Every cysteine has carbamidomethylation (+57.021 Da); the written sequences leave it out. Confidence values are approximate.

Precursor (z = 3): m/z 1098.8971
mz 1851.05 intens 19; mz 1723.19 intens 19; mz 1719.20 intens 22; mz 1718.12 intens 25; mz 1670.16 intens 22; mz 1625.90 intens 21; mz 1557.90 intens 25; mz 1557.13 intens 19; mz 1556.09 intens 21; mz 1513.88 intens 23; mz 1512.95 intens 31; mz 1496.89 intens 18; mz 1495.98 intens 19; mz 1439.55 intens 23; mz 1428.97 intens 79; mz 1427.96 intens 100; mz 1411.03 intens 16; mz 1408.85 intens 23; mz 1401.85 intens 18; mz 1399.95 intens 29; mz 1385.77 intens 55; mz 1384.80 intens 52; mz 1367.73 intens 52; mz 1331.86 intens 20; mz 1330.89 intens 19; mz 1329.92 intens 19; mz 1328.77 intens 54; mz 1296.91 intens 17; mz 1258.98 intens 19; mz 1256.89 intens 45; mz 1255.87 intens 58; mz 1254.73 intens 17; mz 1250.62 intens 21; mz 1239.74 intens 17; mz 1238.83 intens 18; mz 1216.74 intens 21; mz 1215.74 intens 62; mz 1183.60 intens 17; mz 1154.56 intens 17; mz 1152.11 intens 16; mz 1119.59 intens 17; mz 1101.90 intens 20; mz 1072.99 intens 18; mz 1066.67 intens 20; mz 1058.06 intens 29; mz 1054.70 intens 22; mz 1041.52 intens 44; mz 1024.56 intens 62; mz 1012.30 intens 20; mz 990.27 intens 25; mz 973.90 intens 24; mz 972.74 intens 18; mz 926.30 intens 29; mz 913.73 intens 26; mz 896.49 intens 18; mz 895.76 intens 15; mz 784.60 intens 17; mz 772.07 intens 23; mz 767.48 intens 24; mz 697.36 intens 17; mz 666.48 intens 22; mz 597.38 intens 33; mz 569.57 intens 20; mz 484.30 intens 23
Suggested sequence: IRTIISSSNENLVQNLKETLQETAQETVN and a sodium ion in place of a proton (+21.982 Da), position not fixed by the fragments
Chance of being right: 0.90
Not ruled out: none found
Protein match: Uncharacterized protein (LOC114117619, A0AC11D390) | Residues: 300-328 | Species: Ovis aries | Neutral mass: 3293.669 Da
Peak identities:
- b13, 1427.96
- b13 13C, 1428.97
- y9-NH3, 1024.56
- b11, 1215.74
- y11, 1255.87
- y12 13C, 1385.77
- b12, 1328.77
- y12, 1384.80
- y12-NH3, 1367.73
- y11 13C, 1256.89
- y9, 1041.52
- b5, 597.38
- y13, 1512.95
- a13, 1399.95
- y8, 913.73
- y7-NH3, 767.48
- y13 13C, 1513.88
- y4, 484.30
- y6-NH3 or b6-H2O, 666.48
- b15, 1670.16
- b14, 1556.09
- b11 13C, 1216.74
- y14, 1625.90
- a5, 569.57
- b10, 1101.90
- b14 13C, 1557.13
- b12 13C, 1329.92
- y16-NH3, 1851.05
- b9, 972.74
- y8-NH3, 896.49
- y7, 784.60
- y10, 1154.56

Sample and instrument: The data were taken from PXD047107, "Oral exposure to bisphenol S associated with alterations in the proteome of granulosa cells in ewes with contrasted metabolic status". Biological source: Ovis aries. The sample: strain: Ile-de-France; material: granulosa cells from preovulatory follicles; fraction: gel band 3. Digestion was done with trypsin. The instrument in this experiment was LTQ Orbitrap Velos. Fragments were measured at unit resolution, so match them within 0.5 m/z.